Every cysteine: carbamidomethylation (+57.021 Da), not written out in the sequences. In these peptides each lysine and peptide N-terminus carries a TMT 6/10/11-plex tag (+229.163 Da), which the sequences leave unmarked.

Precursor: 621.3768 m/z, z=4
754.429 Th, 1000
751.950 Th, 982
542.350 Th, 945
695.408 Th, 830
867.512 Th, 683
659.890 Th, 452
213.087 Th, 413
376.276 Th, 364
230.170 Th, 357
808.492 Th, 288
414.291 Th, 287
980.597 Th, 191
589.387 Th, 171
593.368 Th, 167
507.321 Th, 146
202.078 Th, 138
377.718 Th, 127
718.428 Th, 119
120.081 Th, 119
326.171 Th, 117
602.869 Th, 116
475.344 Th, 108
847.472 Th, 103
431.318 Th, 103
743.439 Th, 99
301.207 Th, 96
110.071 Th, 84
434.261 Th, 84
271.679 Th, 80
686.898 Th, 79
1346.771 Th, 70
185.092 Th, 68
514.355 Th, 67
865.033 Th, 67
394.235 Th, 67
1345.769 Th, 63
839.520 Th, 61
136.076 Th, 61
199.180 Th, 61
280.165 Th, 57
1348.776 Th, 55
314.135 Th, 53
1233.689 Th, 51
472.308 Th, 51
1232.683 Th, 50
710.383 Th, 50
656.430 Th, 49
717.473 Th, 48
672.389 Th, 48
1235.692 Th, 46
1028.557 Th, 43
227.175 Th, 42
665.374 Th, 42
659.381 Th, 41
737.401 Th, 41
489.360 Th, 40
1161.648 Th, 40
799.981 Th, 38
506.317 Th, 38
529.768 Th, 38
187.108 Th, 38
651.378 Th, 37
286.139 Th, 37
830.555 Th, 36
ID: ALQPDLILANKEENVK
Estimated confidence: 99%
Monoisotopic mass: 2481.4775 Da | Precursor mass error: +0.2 ppm | Intensity explained: 80% | Bonds covered: 14 of 15 | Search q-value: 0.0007
Interpreted peaks: 185.092 -> internal PD-CO | 199.180 -> internal LI-CO | 213.087 -> internal PD | 227.175 -> internal LI | 230.170 -> whole tag | 301.207 -> b1 | 326.171 -> internal PDL | 376.276 -> y1 | 414.291 -> b2 | 472.308 -> internal NK | 475.344 -> y2 | 514.355 -> a3 | 542.350 -> b3 | 589.387 -> y3 | 602.869 -> y6++ | 651.378 -> y7-NH3++ | 656.430 -> internal LANK | 659.890 -> y7++ | 672.389 -> internal ANKE | 686.898 -> y8-NH3++ | 695.408 -> y8++ | 718.428 -> y4 | 737.401 -> b5-NH3 | 743.439 -> y9-NH3++ | 751.950 -> y9++ | 754.429 -> b5 | 799.981 -> y10-NH3++ | 808.492 -> y10++ | 839.520 -> a6 | 847.472 -> y5 | 865.033 -> y11++ | 867.512 -> b6 | 980.597 -> b7

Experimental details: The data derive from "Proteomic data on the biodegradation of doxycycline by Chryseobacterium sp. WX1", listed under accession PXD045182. Taxonomy: Chryseobacterium sp. P567. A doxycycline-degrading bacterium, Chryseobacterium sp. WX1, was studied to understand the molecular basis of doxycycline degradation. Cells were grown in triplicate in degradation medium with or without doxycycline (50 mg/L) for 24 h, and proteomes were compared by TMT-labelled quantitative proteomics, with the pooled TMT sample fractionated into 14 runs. The sample: strain: WX1; material: cells; time: 24 h; medium: doxycycline degradation medium. Digestion protease: trypsin. Spectra were recorded on Orbitrap Exploris 480 using HCD fragmentation.